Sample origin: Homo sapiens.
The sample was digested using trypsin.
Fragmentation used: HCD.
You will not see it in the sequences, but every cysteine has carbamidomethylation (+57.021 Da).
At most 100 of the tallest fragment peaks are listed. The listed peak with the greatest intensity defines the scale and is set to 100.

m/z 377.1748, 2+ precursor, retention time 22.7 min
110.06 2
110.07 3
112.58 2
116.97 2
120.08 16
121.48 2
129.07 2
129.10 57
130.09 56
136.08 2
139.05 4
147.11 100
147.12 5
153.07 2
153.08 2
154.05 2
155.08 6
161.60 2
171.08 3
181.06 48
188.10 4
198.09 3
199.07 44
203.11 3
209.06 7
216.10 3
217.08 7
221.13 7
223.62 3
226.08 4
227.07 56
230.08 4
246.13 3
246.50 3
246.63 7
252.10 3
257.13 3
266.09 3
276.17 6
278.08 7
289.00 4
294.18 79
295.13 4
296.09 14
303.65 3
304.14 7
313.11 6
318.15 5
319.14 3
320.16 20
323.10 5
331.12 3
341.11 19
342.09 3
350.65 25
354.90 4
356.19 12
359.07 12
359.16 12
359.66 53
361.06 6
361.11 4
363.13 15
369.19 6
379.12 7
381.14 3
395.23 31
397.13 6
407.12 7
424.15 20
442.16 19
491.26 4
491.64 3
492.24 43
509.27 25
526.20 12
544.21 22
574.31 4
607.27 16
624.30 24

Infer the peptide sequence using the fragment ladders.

The precursor appears at m/z 377.1748 with charge 2+; its neutral mass is 752.335 Da.

y ladder, starting at 19.018 for water plus a proton, read from the C-terminus:
y1 147.11: +128.09 = K
y2 294.18: +147.07 = F
y3 395.23: +101.05 = T
y4 509.27: +114.04 = N
y5 624.30: +115.03 = D
What is left from the last y ion to MH+: 129.04 = E

This spectrum was matched to EDNTFK, which has a computed mass of 752.334 Da.

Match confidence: 0.99
Peak identities: immonium F 120.08, y1-18 129.10, y1-17 130.09, y1 147.11, internal NT-28 188.10, internal NT-18 198.09, internal NT 216.10, a2 217.08, b2-18 227.07, internal DN 230.08, y4-18^2+ 246.13, y4-17^2+ 246.63, y2-18 276.17, y2 294.18, y5-18^2+ 303.65, y5-17^2+ 304.14, a3 331.12, b3-18 341.11, y3 395.23, b4-18 442.16, y4-18 491.26, y4-17 492.24, y4 509.27, y5-17 607.27, y5 624.30